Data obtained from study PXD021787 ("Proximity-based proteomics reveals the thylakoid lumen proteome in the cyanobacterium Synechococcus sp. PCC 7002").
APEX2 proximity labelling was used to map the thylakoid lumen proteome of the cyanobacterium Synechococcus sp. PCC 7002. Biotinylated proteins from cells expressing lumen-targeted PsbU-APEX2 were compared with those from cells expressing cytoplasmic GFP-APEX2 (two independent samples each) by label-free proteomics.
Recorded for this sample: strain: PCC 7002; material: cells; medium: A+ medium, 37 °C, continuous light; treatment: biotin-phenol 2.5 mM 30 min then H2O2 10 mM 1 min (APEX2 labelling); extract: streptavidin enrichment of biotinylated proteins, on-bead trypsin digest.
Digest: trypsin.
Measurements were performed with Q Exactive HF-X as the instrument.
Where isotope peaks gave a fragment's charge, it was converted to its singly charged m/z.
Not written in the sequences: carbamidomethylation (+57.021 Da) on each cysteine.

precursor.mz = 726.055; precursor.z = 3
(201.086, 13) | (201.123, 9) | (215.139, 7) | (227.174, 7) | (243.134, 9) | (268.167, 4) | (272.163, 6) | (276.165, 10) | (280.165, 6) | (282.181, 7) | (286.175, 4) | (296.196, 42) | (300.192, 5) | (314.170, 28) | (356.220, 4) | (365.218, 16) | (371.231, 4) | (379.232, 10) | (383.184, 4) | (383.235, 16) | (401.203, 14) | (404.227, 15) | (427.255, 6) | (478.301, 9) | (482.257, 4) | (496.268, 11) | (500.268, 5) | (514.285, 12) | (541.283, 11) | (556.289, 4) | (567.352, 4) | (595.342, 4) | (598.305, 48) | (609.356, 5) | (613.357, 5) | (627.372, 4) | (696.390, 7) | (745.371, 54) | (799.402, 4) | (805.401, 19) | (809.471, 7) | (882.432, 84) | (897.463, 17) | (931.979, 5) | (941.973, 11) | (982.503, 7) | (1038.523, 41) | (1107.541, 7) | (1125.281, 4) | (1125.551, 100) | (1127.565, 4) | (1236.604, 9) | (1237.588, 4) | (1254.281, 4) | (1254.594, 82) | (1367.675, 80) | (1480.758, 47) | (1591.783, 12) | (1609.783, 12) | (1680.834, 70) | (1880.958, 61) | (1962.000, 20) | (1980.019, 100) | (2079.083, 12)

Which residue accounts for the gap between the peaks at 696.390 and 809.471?
Gap: 113.081 | Match: leucine or isoleucine (L/I) | Residue mass: 113.084

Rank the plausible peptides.
PVVSLAELLESGVHFGHQTR
Probability correct: 99%

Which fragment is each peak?
201.086 = int(AE), 201.123 = int(SL), 215.139 = int(EL-CO), 227.174 = int(LL), 243.134 = int(EL), 268.167 = int(VVS-H2O), 276.165 = y2, 282.181 = int(VSL-H2O), 286.175 = int(VVS), 296.196 = b3, 300.192 = int(VSL), 314.170 = int(LAE), 365.218 = b4-H2O, 371.231 = int(VSLA), 401.203 = int(SLAE), 404.227 = y3, 427.255 = int(LAEL), 478.301 = b5-H2O, 541.283 = y4, 567.352 = b6, 598.305 = y5, 696.390 = b7, 745.371 = y6, 805.401 = y14++, 809.471 = b8, 882.432 = y7, 897.463 = y16++, 931.979 = y17-H2O++, 1038.523 = y9, 1107.541 = y10-H2O, 1125.551 = y10, 1254.594 = y11, 1367.675 = y12, 1480.758 = y13, 1591.783 = y14-H2O, 1609.783 = y14, 1680.834 = y15, 1880.958 = y17, 1962.000 = y18-H2O, 1980.019 = y18, 2079.083 = y19